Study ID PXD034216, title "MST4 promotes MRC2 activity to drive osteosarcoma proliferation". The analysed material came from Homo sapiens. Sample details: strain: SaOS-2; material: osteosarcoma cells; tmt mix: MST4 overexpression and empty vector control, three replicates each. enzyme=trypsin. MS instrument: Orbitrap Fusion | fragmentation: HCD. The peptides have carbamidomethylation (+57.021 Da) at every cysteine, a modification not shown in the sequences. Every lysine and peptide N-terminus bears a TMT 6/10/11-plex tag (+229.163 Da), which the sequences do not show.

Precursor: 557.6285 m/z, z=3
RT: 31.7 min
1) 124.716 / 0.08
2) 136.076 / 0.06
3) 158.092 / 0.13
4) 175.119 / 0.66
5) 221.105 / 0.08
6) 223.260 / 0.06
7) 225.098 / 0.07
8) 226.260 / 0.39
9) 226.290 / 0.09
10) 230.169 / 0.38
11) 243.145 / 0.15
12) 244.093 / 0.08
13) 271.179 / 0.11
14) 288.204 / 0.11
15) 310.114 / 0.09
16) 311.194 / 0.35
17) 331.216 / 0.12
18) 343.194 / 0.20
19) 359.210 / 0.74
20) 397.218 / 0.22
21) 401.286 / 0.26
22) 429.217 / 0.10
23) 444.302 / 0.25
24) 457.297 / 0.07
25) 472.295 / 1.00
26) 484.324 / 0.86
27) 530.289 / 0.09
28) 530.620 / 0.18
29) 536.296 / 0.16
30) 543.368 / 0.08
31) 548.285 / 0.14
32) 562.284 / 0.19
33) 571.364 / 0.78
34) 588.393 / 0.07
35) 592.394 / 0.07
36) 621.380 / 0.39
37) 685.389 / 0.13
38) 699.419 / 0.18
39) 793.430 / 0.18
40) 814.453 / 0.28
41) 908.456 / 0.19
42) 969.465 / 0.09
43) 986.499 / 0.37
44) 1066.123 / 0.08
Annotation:
175.119: y_1
288.204: y_2
401.286: y_3
685.389: y_5
343.194: y_5++
429.217: y_7++
359.210: b_1
472.295: b_2
571.364: b_3
699.419: b_4
814.453: b_5
986.499: b_7
562.284: b_8++
158.092: y_1-NH3
271.179: y_2-NH3
484.324: y_4-CH4SO
621.380: y_5-CH4SO
311.194: y_5-CH4SO++
793.430: y_7-CH4SO
397.218: y_7-CH4SO++
908.456: y_8-CH4SO
969.465: b_7-NH3
331.216: a_1
444.302: a_2
543.368: a_3
536.296: parent-CH4SO+++
244.093: internal-QD
310.114: internal-GDH
230.169: cleaved tag
Ranking:
1. EIVQDGDHM[+15.9949]IIR [99%]
Chemical formula: C68[13C]4H120N19[15N]O23S; Monoisotopic mass: 1669.8660 Da; Mass error: -1.4 ppm; Explained intensity: 84%; Backbone bonds with an ion: 10 of 11; From protein: Retinol-binding protein 1 (RBP1, P09455); Position in protein: 42-53; Species: Homo sapiens; Precursor neutral mass: 1669.864 Da; Order taken from the database: G6-D7